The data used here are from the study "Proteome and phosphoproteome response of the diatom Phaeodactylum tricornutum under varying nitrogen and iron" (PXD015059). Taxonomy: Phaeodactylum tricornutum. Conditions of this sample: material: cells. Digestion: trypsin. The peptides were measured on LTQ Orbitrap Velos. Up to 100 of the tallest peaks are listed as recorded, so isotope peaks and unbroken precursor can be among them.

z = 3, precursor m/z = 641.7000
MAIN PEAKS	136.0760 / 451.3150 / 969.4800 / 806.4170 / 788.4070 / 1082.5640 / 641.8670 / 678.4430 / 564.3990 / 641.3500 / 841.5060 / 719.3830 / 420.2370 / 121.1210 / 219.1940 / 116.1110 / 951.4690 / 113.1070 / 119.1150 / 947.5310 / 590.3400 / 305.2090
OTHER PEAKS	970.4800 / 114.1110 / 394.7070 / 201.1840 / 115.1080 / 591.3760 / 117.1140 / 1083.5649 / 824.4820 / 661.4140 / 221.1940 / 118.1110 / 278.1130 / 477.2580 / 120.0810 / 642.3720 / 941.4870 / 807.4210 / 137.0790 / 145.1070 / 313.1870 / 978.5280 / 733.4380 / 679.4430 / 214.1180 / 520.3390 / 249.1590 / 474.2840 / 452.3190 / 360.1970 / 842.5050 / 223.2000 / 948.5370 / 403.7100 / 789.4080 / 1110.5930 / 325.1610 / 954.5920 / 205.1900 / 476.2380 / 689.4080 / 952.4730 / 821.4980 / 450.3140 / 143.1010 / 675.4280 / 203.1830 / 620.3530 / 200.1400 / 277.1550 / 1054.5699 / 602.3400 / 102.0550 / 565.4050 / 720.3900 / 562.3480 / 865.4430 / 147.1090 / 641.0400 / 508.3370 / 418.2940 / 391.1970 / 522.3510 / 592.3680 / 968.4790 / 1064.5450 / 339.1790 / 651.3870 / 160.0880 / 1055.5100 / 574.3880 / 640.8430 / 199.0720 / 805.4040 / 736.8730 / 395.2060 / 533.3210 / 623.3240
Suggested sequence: (itraq8)-N(deam)GLESYLYNLK(itraq8)
Estimated probability: 99%
Mods: an iTRAQ 8-plex tag on the N-terminus, deamidation on N1 and an iTRAQ 8-plex tag on K11
Formula: C74[13C]14H139N19[15N]2O26
Calculated mass: 1922.0611 Da
Precursor mass error: +8.9 ppm
Intensity explained: 70%
Bond coverage: 10 of 10
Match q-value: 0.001
Measured neutral mass: 1922.078 Da
Order not fixed by the main ion series: none
Assigned peaks: [(136.0760, "imm(Y)"), (451.3150, "y1"), (969.4800, "b6"), (806.4170, "b5"), (788.4070, "b5-H2O"), (1082.5640, "b7"), (678.4430, "y3"), (564.3990, "y2"), (841.5060, "y4"), (719.3830, "b4"), (420.2370, "b1"), (121.1210, "reporter ion"), (116.1110, "reporter ion"), (951.4690, "b6-H2O"), (113.1070, "reporter ion"), (119.1150, "reporter ion"), (590.3400, "b3"), (305.2090, "cleaved tag"), (970.4800, "b6 isotope"), (114.1110, "reporter ion"), (115.1080, "reporter ion"), (117.1140, "reporter ion"), (1083.5649, "b7 isotope"), (824.4820, "y4-NH3"), (661.4140, "y3-NH3"), (118.1110, "reporter ion"), (278.1130, "int. YN"), (477.2580, "b2"), (941.4870, "a6"), (807.4210, "b5 isotope"), (137.0790, "imm(Y) isotope"), (679.4430, "y3 isotope"), (249.1590, "int. YL-CO"), (452.3190, "y1 isotope"), (842.5050, "y4 isotope"), (789.4080, "b5-H2O isotope"), (954.5920, "y5"), (952.4730, "b6-H2O isotope"), (277.1550, "int. YL"), (1054.5699, "a7"), (102.0550, "imm(E)"), (565.4050, "y2 isotope"), (720.3900, "b4 isotope"), (562.3480, "a3"), (391.1970, "int. LYN"), (1064.5450, "b7-H2O")]